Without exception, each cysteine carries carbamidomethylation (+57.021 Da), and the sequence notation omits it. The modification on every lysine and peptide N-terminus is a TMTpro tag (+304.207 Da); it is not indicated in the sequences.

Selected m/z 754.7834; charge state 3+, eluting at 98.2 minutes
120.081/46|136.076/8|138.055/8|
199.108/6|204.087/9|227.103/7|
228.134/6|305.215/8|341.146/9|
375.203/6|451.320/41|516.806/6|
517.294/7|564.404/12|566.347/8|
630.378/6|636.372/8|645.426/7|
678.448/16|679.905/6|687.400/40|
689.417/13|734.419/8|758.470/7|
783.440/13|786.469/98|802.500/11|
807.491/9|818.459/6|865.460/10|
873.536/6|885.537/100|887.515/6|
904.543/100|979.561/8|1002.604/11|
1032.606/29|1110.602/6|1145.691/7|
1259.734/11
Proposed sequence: PDLGVVFLNVPENLK
Conf.: 99%
Elemental formula: C93[13C]14H174N20[15N]4O28 | Calculated mass: 2261.3280 Da | Precursor error: +0.1 ppm | Matched intensity: 80% | Bonds covered: 13 of 14 | Source protein: Microtubule-associated protein 1B (Map1b, P15205) | Peptide ends: one end was not made by the enzyme
Peaks accounted for: 885.537 b6; 904.543 y5; 786.469 b5; 120.081 imm(F); 451.320 y1; 687.400 b4; 1032.606 b7; 678.448 y3; 564.404 y2; 1259.734 b9; 807.491 y4; 341.146 int(PEN); 305.215 intact tag; 227.103 int(PE); 517.294 b2; 1145.691 b8; 758.470 a5; 630.378 b3; 873.536 y13(2+); 228.134 int(LN); 199.108 int(PE-CO); 887.515 y5-NH3; 375.203 int(FLN)

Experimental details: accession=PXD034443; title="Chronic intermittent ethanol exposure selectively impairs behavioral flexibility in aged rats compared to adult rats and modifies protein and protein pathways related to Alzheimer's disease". The biological material was derived from Rattus norvegicus. Digested with trypsin. MS instrument: Q Exactive HF.